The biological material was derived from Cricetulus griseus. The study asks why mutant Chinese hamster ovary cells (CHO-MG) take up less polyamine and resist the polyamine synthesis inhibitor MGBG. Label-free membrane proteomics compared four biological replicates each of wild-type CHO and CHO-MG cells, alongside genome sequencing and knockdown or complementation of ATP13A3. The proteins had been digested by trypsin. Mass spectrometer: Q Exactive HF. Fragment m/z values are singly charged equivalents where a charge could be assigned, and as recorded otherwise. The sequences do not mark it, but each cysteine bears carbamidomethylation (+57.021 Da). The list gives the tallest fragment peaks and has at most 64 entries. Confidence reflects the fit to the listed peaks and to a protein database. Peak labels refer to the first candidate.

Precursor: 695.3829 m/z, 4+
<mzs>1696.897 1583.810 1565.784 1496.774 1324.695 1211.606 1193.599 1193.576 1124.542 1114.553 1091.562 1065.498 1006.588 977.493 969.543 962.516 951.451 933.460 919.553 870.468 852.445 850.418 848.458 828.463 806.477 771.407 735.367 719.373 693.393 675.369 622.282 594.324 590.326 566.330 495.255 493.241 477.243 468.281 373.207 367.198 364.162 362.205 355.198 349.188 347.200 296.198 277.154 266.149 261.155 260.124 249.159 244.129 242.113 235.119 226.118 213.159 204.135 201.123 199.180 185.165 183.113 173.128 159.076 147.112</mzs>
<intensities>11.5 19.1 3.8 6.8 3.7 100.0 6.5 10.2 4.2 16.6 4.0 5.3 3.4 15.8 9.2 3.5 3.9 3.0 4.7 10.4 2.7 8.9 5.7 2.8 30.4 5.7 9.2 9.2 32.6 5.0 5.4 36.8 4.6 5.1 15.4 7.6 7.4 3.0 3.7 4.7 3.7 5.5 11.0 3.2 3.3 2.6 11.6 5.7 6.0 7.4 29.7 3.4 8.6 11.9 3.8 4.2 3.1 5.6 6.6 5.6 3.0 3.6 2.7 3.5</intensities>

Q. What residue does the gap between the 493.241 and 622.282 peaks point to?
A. The gap is 129.041, which matches glutamate (E), residue mass 129.043.

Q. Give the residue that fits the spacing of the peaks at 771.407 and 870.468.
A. That is a gap of 99.061, so it matches valine (V) (residue mass 99.068).

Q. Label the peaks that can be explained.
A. 147.112 [y1], 159.076 [internal SA], 173.128 [internal IS-CO], 183.113 [internal IS-H2O], 185.165 [internal VL-CO], 201.123 [internal IS], 213.159 [internal VL], 235.119 [internal PH], 242.113 [internal SAT-H2O], 244.129 [y2-NH3], 249.159 [a2], 260.124 [internal SAT], 261.155 [y2], 266.149 [internal PPA], 277.154 [b2], 362.205 [y3], 364.162 [internal PHE], 367.198 [internal PPAT], 373.207 [internal ISAT], 477.243 [internal LPHE], 493.241 [y4], 495.255 [internal PPATQ], 590.326 [internal PHEIL], 594.324 [internal PPATQV], 622.282 [y5], 719.373 [internal PHEILE], 735.367 [y6], 771.407 [b7], 848.458 [y7], 870.468 [b8], 969.543 [b9], 977.493 [y8], 1114.553 [y9], 1193.599 [y10-H2O], 1211.606 [y10], 1324.695 [y11], 1496.774 [y13], 1565.784 [y14-H2O], 1583.810 [y14], 1696.897 [y15]

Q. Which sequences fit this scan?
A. {"YLPPATQVVLISATLPHEILEMTNK": "99%"}

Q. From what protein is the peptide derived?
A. Eukaryotic initiation factor 4A-III (Eif4a3, A0A8C2QNE7), residues 207 to 231 (not unique: other genes encoding it, 1).

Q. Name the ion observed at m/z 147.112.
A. The m/z 147.112 peak is y1, meaning the last residue (K), charge 1+.

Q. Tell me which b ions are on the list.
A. b2, b7, b8 and b9.